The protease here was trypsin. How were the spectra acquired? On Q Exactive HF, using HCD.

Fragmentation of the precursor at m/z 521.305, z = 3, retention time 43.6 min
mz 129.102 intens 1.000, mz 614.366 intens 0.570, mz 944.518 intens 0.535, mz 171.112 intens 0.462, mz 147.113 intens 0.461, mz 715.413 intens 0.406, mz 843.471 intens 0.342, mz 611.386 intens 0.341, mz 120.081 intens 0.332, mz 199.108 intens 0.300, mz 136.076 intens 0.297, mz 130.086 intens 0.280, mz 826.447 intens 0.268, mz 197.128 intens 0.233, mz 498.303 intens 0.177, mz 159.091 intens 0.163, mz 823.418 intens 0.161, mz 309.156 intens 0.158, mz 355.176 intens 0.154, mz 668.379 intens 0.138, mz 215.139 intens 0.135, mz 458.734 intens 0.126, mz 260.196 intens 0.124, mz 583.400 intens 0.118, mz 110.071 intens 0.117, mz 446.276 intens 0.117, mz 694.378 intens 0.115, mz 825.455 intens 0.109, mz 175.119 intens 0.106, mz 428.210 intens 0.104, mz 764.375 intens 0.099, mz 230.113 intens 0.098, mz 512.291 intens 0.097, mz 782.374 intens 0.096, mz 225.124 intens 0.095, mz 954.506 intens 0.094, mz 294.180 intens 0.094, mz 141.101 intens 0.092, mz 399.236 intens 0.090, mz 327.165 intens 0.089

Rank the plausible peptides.
RLEVLKEEGITFK
Assignment confidence: confident, 99%

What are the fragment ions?
imm(F) at 120.081 | y1-H2O at 129.102 | y1-NH3 at 130.086 | y1 at 147.113 | y2 at 294.180 | b3 at 399.236 | b4 at 498.303 | b5 at 611.386 | y6 at 694.378 | y7 at 823.418